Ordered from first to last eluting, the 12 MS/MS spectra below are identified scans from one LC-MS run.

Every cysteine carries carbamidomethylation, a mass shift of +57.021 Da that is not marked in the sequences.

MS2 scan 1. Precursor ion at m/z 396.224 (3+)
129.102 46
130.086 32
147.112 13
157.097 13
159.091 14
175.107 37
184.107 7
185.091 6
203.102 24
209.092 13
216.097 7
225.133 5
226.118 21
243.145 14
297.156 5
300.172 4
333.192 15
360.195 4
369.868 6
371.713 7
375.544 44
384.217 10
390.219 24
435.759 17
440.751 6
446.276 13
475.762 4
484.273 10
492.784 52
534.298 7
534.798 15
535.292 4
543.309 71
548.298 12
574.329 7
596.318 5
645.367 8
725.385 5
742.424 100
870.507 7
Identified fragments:
y1	147.112
y2	333.192
y3	446.276
y4	574.329
y5	645.367
y6	742.424
y6^2	371.713
y7	870.507
y7^2	435.759
y8^2	492.784
y9^2	543.309
b2	203.102
y1-18	129.102
y1-17	130.086
y6-17	725.385
y8-17^2	484.273
y9-18^2	534.298
y9-17^2	534.798
b2-18	185.091
a2	175.107
precursor-18^3	390.219
int. TN	216.097
int. NK	243.145
int. PAQ	297.156
int. LW	300.172
int. PAQLW	596.318
imm(W)	159.091
Interpretation: TTNKPAQLWK (almost certain)
Formula: C54H87N15O15 | Monoisotopic mass: 1185.6506 Da | Species: Schizosaccharomyces pombe

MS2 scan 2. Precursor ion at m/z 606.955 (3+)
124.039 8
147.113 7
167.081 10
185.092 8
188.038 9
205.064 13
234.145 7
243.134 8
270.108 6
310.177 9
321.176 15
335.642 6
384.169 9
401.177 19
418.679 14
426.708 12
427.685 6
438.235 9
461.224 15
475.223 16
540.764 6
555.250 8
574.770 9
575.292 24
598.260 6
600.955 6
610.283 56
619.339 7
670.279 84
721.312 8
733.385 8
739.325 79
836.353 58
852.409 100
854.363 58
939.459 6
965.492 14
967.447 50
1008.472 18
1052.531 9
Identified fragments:
y1	147.113
y2	310.177
y4	438.235
y6	610.283
y7	739.325
y8	852.409
y8^2	426.708
y9	965.492
y10	1052.531
y11^2	575.292
b3	401.177
b5	555.250
b6	670.279
b6^2	335.642
b7^2	384.169
b8	854.363
b8^2	427.685
b9	967.447
b10^2	540.764
y7-18	721.312
b8-18	836.353
b8-18^2	418.679
b9-18^2	475.223
precursor-18^3	600.955
int. PS-18	167.081
int. PS	185.092
int. LE	243.134
int. DPG	270.108
Interpretation: REDPGDPSILEGDGAYK (almost certain)
Formula: C77H119N21O30 | Monoisotopic mass: 1817.8432 Da | Species: Schizosaccharomyces pombe

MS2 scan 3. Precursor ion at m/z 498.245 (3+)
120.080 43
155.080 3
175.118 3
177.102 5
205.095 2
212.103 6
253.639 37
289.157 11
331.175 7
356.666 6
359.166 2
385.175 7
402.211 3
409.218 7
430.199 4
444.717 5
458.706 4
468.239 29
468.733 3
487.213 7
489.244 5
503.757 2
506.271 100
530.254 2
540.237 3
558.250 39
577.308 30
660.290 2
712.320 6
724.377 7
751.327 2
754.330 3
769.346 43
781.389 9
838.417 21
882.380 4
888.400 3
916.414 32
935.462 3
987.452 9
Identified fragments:
y1	175.118
y3	409.218
y4	506.271
y4^2	253.639
y5	577.308
y5^2	289.157
y6	724.377
y7	781.389
y8	838.417
y9	935.462
y9^2	468.239
y10^2	503.757
b5	487.213
b6	558.250
b8	712.320
b8^2	356.666
b9	769.346
b9^2	385.175
b10	916.414
b10^2	458.706
b11	987.452
y4-17	489.244
b6-18	540.237
a6	530.254
int. PG	155.080
int. GF-28	177.102
int. GF	205.095
int. PGG	212.103
imm(F)	120.080
Interpretation: KDDGAAPGGFAPSFR (almost certain)
Formula: C66H97N19O21 | Monoisotopic mass: 1491.7106 Da | Species: Schizosaccharomyces pombe

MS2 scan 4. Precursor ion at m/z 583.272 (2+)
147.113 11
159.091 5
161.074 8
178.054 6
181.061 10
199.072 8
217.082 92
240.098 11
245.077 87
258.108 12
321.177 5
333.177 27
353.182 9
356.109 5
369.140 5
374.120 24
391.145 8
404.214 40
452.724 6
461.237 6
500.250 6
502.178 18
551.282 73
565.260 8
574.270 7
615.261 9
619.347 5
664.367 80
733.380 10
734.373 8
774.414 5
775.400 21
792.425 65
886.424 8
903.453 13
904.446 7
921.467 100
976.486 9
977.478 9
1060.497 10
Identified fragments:
y1	147.113
y3	333.177
y4	404.214
y5	551.282
y6	664.367
y7	792.425
y8	921.467
y8^2	461.237
b2	245.077
b3	374.120
b4	502.178
b5	615.261
y7-18	774.414
y7-17	775.400
y8-18	903.453
y8-17	904.446
y8-17^2	452.724
b3-18	356.109
a2	217.082
precursor-18^2	574.270
int. EQ-18	240.098
int. EQ	258.108
Interpretation: DEEQLFAGEK (almost certain)
Formula: C50H76N12O20 | Monoisotopic mass: 1164.5299 Da | Species: Schizosaccharomyces pombe

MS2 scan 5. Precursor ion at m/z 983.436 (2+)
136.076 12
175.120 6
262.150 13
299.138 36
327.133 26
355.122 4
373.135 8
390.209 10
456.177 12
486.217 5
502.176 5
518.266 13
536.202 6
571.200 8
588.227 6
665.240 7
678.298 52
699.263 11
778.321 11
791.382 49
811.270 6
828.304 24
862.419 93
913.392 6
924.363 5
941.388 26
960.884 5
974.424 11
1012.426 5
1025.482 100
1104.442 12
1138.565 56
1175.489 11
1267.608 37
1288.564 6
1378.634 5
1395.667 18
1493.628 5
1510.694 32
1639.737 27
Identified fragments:
y1	175.120
y2	262.150
y3	390.209
y4	518.266
y5	678.298
y6	791.382
y7	862.419
y8	1025.482
y9	1138.565
y10	1267.608
y11	1395.667
y12	1510.694
y13	1639.737
b2	327.133
b3	456.177
b4	571.200
b5	699.263
b6	828.304
b7	941.388
b8	1104.442
b9	1175.489
b10	1288.564
y11-17	1378.634
b6-17	811.270
b7-17	924.363
a2	299.138
a7	913.392
precursor-18^2	974.424
int. EDQ-18	355.122
int. EDQ	373.135
int. DQEL	486.217
int. EDQE	502.176
int. YEDQ	536.202
imm(Y)	136.076
Interpretation: YYEDQELYALCQQSR (almost certain)
Formula: C85H124N22O30S | Monoisotopic mass: 1964.8574 Da | Species: Schizosaccharomyces pombe

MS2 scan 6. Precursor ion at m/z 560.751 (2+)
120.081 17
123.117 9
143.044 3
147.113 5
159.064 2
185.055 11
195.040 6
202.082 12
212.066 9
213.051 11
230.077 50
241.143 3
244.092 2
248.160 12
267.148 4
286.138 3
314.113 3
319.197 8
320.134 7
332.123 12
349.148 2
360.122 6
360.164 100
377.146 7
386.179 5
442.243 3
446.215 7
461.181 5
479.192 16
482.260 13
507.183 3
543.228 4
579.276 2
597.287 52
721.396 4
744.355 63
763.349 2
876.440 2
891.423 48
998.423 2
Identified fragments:
y1	147.113
y2	248.160
y3	319.197
y4	482.260
y5	597.287
y6	744.355
y7	891.423
y7^2	446.215
b2	230.077
b3	377.146
y5-18	579.276
b2-18	212.066
b2-17	213.051
b3-17	360.122
b4-17	507.183
a2	202.082
a3	349.148
imm(F)	120.081
Interpretation: DNFFDYATK (almost certain)
Formula: C52H69N11O17 | Monoisotopic mass: 1119.4873 Da | Species: Schizosaccharomyces pombe

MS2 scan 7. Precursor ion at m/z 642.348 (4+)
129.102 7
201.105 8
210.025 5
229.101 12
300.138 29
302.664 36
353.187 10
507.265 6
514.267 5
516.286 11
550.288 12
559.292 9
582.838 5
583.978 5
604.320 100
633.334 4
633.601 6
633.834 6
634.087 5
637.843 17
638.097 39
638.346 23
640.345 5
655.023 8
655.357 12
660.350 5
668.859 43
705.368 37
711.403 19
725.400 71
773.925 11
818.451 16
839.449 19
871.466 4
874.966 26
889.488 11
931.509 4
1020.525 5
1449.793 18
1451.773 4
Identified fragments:
y4	507.265
y5	604.320
y5^2	302.664
y6	705.368
y6^2	353.187
y7	818.451
y8	889.488
y9	1020.525
y10^2	559.292
b10^2	582.838
b11^2	640.345
b12^2	668.859
b13	1449.793
b13^2	725.400
b14^2	773.925
b14^3	516.286
b15^2	839.449
b16^2	874.966
b17^2	931.509
b18^3	655.023
y10-18^2	550.288
b12-17^2	660.350
precursor-18^4	637.843
precursor-17^4	638.097
int. PM-28	201.105
int. PM	229.101
int. PMA	300.138
int. PMALT	514.267
precursor-17^4+i	638.346
b18^3+i	655.357
Interpretation: KLELISHTEIDGIPMALTPFQGR (highly likely)
Formula: C115H188N30O34S | Monoisotopic mass: 2565.3625 Da | Species: Schizosaccharomyces pombe

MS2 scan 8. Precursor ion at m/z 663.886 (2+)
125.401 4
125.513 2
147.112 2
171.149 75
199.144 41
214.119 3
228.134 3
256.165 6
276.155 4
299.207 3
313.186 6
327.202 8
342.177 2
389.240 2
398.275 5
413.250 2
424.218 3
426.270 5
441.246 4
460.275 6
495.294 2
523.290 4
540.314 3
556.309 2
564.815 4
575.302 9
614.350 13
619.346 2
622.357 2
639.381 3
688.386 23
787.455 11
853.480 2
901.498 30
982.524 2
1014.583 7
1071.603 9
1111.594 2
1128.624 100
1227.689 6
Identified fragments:
y1	147.112
y2	276.155
y3	389.240
y4	460.275
y5	575.302
y6	688.386
y7	787.455
y8	901.498
y9	1014.583
y10	1071.603
y11	1128.624
y11^2	564.815
y12	1227.689
y12^2	614.350
b2	199.144
b3	256.165
b4	313.186
b5	426.270
b6	540.314
b7	639.381
y11-17	1111.594
b6-17	523.290
b7-17	622.357
a2	171.149
a5	398.275
int. NV	214.119
int. LN	228.134
int. LNV	327.202
int. GGLN	342.177
Interpretation: VVGGLNVLDALEK (almost certain)
Formula: C59H103N15O19 | Monoisotopic mass: 1325.7555 Da | Species: Schizosaccharomyces pombe

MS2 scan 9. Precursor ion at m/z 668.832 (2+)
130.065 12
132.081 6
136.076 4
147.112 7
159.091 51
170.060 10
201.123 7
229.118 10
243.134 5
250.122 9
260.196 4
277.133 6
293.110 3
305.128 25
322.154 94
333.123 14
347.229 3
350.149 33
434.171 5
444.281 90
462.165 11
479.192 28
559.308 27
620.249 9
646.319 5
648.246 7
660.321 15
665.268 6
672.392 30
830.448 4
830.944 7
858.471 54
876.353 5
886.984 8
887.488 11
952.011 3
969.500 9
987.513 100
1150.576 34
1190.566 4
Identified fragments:
y1	147.112
y2	260.196
y3	347.229
y4	444.281
y5	559.308
y6	672.392
y7	858.471
y8	987.513
y9	1150.576
b2	350.149
b3	479.192
b4	665.268
y8-18	969.500
a2	322.154
precursor-17^2	660.321
int. SI	201.123
int. ID	229.118
int. YE	293.110
imm(Y)	136.076
imm(W)	159.091
Interpretation: WYEWIDPSIK (almost certain)
Formula: C66H89N13O17 | Monoisotopic mass: 1335.6499 Da | Species: Schizosaccharomyces pombe

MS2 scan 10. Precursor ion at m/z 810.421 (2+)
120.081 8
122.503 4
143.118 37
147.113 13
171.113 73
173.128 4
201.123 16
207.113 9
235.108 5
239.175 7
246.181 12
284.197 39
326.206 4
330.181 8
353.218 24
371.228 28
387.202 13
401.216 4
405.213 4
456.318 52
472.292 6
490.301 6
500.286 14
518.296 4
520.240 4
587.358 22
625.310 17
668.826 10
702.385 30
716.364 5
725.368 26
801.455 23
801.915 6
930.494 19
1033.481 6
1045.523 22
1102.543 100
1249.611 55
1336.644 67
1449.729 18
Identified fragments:
y1	147.113
y2	246.181
y4	456.318
y5	587.358
y6	702.385
y7	801.455
y8	930.494
y9	1045.523
y10	1102.543
y11	1249.611
y11^2	625.310
y12	1336.644
y12^2	668.826
y13	1449.729
y13^2	725.368
b2	171.113
b3	284.197
b4	371.228
b5	518.296
b10	1033.481
y13-18^2	716.364
b4-18	353.218
b5-18	500.286
a2	143.118
a5	490.301
int. LS-28	173.128
int. LS	201.123
int. SF-28	207.113
int. SF	235.108
int. LSFG	405.213
imm(F)	120.081
Interpretation: AVLSFGDEVDMPIVK (almost certain)
Formula: C73H118N16O23S | Monoisotopic mass: 1618.8276 Da | Species: Schizosaccharomyces pombe

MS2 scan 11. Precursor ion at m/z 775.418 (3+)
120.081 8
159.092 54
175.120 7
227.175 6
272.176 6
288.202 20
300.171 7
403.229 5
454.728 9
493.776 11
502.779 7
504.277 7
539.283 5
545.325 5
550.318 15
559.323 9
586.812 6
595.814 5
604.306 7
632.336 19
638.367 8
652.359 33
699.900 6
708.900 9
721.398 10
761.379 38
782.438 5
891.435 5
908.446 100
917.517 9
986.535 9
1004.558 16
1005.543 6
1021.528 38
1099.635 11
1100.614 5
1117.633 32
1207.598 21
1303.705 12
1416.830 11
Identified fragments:
y1	175.120
y2	288.202
y3	403.229
y4	504.277
y5	632.336
y6	761.379
y7	908.446
y7^2	454.728
y8	1021.528
y9	1207.598
y9^2	604.306
b2	227.175
b6	721.398
b8	917.517
b9	1004.558
b9^2	502.779
b10	1117.633
b10^2	559.323
b11	1303.705
b11^2	652.359
b12^2	708.900
b13^2	782.438
b9-18	986.535
b9-18^2	493.776
b10-18	1099.635
b10-17	1100.614
b10-18^2	550.318
b12-18^2	699.900
int. IW-28	272.176
int. IW	300.171
imm(F)	120.081
imm(W)	159.092
Interpretation: LLQQHTPVSIWLFEQTDIR (almost certain)
Formula: C107H166N28O30 | Monoisotopic mass: 2323.2325 Da | Species: Schizosaccharomyces pombe

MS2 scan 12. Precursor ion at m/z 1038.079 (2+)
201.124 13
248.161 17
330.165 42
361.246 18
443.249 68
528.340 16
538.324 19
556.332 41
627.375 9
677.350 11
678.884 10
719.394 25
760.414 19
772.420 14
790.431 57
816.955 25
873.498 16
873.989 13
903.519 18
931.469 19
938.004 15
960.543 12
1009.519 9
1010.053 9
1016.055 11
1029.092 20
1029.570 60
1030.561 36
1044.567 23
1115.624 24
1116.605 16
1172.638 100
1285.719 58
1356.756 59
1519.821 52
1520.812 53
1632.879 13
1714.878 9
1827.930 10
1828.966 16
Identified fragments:
y2	248.161
y3	361.246
y9	1044.567
y10	1115.624
y11	1172.638
y12	1285.719
y13	1356.756
y13^2	678.884
y14	1519.821
y14^2	760.414
y15	1632.879
y15^2	816.955
y16^2	873.498
y17^2	938.004
b2	201.124
b3	330.165
b4	443.249
b5	556.332
b6	719.394
b7	790.431
b8	903.519
b9	960.543
b16	1714.878
b5-18	538.324
b7-18	772.420
a5	528.340
precursor-18^2	1029.092
precursor-17^2	1029.570
y14+i	1520.812
Interpretation: SLELLYALGALNNRGELTK (almost certain)
Formula: C92H155N25O29 | Monoisotopic mass: 2074.1423 Da | Species: Schizosaccharomyces pombe

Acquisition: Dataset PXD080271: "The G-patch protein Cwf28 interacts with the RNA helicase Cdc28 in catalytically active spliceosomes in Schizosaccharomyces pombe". Species: Schizosaccharomyces pombe. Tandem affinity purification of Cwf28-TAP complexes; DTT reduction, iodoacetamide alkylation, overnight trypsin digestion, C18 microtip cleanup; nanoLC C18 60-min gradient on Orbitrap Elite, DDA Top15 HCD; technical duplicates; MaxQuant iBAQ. Sample details: strain: h- cwf28-TAP::KanMX4; genotype: Cwf28 C-terminally TAP-tagged; material: tandem affinity purification eluate from cells; treatment: bait: Cwf28-TAP; medium: YE + 5S, 32 °C; extract: tandem affinity purification, tryptic digest. Peptides were generated by digestion with trypsin. Peptides were fragmented with HCD and the spectra were recorded on LTQ Orbitrap Elite.